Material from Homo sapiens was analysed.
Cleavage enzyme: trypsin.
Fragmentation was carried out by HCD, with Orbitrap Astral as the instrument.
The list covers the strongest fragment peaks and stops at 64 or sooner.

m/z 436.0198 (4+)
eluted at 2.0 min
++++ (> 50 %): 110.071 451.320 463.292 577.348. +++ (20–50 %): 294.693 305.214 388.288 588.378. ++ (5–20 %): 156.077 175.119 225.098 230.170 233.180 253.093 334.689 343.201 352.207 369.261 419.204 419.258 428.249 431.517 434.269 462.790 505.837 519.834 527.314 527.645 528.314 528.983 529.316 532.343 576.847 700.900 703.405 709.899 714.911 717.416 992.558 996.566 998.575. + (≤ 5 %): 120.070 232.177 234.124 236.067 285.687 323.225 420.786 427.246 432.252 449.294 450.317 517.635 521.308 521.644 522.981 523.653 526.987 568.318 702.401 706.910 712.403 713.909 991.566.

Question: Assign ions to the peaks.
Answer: imm. H (110.071), internal-DH-CO (225.098), internal-DH (253.093), y2²⁺ (294.693), cleaved tag (305.214), y3-H2O²⁺ (343.201), y3²⁺ (352.207), b1²⁺ (369.261), y5-H2O²⁺ (428.249), parent-H2O⁴⁺ (431.517), y1 (451.320), b3²⁺ (463.292), b4²⁺ (519.834), b5²⁺ (577.348), y2 (588.378), y3 (703.405)

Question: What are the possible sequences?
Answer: [TMTpro]-K[TMTpro]MGIDHK[TMTpro] (confidence 0.95)

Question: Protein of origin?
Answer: RNA-splicing ligase RtcB homolog (RTCB, Q9Y3I0), residues 245 to 251.

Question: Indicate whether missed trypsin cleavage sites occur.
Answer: 1 in total, after K1.